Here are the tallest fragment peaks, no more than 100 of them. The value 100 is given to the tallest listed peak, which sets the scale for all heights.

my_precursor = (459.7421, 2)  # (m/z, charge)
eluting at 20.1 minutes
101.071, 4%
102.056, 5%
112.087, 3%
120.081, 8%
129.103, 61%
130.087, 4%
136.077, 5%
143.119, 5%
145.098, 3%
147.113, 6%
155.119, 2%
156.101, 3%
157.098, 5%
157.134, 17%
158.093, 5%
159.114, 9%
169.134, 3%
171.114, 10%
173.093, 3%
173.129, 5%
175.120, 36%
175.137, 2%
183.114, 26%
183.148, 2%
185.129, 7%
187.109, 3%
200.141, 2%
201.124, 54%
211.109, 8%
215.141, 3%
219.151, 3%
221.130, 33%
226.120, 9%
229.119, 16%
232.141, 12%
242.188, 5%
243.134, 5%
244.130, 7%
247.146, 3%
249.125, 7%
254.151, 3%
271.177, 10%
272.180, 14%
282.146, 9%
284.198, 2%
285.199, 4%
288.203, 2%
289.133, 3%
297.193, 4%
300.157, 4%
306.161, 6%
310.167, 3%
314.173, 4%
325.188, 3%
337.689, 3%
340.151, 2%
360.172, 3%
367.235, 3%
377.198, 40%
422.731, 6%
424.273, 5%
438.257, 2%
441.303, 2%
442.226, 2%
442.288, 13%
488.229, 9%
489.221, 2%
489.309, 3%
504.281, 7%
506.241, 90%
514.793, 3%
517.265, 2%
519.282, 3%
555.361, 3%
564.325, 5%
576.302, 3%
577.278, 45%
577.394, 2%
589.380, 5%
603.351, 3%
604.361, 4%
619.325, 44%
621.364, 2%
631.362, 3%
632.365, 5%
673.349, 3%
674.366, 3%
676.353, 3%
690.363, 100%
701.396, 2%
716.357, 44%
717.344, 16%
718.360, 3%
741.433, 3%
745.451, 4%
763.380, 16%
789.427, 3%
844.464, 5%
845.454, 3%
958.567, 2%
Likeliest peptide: EVALEAMR
Confidence: very high
Modifications: none; Theoretical neutral mass: 917.4641 Da; Mass error: +6.1 ppm; Bonds covered: 7 of 7; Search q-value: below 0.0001; Stretches of unproven order: none
Peak assignments: 690.363: y6 | 506.241: y4 | 201.124: a2 | 619.325: y5 | 377.198: y3 | 175.120: y1 | 157.134: internal AL-CO | 229.119: b2 | 171.114: internal VA | 282.146: b3-H2O | 488.229: y4-H2O | 211.109: b2-H2O | 185.129: internal AL | 306.161: y2 | 143.119: internal VA-CO | 102.056: a1 | 158.093: y1-NH3 | 243.134: internal LE | 314.173: internal ALE | 300.157: b3 | 215.141: internal LE-CO | 310.167: y5 2+ | 289.133: y2-NH3 | 360.172: y3-NH3 | 789.427: y7 | 112.087: Imm-R-NH3 | 284.198: internal VAL

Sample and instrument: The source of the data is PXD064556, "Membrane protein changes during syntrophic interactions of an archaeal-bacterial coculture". Organisms in this study: Nitratidesulfovibrio vulgaris str. Hildenborough and Methanococcus maripaludis S2. Peptides were generated by digestion with trypsin. Instrument used: Orbitrap Exploris 480. Fragmentation used: HCD.